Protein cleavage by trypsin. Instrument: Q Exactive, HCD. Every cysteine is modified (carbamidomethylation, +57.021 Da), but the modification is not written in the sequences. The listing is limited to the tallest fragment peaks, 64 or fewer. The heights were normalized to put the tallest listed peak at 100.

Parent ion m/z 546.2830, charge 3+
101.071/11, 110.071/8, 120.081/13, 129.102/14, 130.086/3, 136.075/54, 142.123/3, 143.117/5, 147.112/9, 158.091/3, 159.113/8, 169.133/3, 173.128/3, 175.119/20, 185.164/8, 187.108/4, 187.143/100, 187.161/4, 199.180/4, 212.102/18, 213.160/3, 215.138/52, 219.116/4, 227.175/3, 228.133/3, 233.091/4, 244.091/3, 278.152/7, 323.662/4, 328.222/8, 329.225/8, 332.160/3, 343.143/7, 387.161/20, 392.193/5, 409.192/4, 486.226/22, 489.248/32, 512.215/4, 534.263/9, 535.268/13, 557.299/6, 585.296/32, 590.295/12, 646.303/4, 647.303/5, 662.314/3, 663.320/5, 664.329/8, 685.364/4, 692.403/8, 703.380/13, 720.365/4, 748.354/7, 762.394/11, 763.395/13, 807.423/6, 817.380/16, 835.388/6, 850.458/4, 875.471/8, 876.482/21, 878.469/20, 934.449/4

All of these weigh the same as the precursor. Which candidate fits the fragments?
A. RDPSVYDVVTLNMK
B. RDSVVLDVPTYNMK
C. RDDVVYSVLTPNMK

C.

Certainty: 99%
Annotated peaks: y1-H2O+ = 129.10; y1-NH3+ = 130.09; Y immonium = 136.08; y1+ = 147.11; y2+ = 278.15; internal PNM = 343.14; b3+ = 387.16; y3+ = 392.19; b7-H2O++ = 409.19; b4+ = 486.23; y4+ = 489.25; a5+ = 557.30; b5+ = 585.30; y5+ = 590.30; y6-H2O+ = 685.36; y6+ = 703.38; a6+ = 720.37; b6+ = 748.35; b7-H2O+ = 817.38; b7+ = 835.39; b8+ = 934.45